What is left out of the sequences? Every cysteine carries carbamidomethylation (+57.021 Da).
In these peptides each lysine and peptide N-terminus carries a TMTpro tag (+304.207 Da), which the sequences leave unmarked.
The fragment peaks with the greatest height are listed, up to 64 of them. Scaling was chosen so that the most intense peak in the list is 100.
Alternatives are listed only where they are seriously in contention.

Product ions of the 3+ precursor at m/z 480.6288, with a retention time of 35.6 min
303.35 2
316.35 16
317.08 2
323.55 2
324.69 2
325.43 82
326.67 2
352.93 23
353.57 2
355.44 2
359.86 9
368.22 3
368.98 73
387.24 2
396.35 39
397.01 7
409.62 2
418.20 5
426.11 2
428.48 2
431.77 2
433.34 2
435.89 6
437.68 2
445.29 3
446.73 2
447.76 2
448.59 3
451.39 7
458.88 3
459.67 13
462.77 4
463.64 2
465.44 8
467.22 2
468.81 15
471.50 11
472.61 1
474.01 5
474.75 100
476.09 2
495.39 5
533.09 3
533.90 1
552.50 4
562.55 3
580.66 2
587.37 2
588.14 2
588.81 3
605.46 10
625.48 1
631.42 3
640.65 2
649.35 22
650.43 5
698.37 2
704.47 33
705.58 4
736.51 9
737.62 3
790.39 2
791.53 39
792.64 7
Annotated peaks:
y1 +K: 451.39
y2 +T: 552.50
y3 +P: 649.35
y3^2: 325.43
y4 +S: 736.51
y4^2: 368.98
b3 +SNV: 605.46
b4 +V: 704.47
b4^2: 352.93
b5 +S: 791.53
b5^2: 396.35
b7^2 +PT: 495.39
y3-H2O: 631.42
y4-H2O^2: 359.86
precursor-H2O^3: 474.75
y3 M+1: 650.43
b4 M+1: 705.58
y4 M+1: 737.62
b5 M+1: 792.64
Sequence: SNVVSPTK
Conf.: 0.99
Calculated monoisotopic mass: 1438.8641 Da
Precursor error: +0.3 ppm
Explained intensity: 75%
Source protein: La-related protein 4 (LARP4, Q71RC2)
Residues: 643-650
Organism: Homo sapiens
Order not fixed by the main ion series: S1-V3

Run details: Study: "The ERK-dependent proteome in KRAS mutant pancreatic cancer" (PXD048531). Source species: Homo sapiens. Urea lysis, reduction/alkylation, LysC/trypsin digestion, TMTpro 16-plex labelling, high-pH RP fractionation (24 proteome fractions; Fe-NTA then TiO2 phosphoenrichment), nanoLC C18 120 min on Orbitrap Fusion Lumos, SPS-MS3 for proteome, HCD MS2 for phosphoproteome. Experimental condition: material: cultured cells; health: pancreatic ductal adenocarcinoma (KRAS mutant); extract: total peptides (global proteome); multiplexed conditions: SCH772984 1 uM vs vehicle (DMSO), 1 h and 24 h; fraction: 8. Proteolysis: trypsin. For these measurements the instrument was Orbitrap Fusion Lumos and fragmentation was done by CID. The fragment scans are low resolution (about ±0.5 m/z).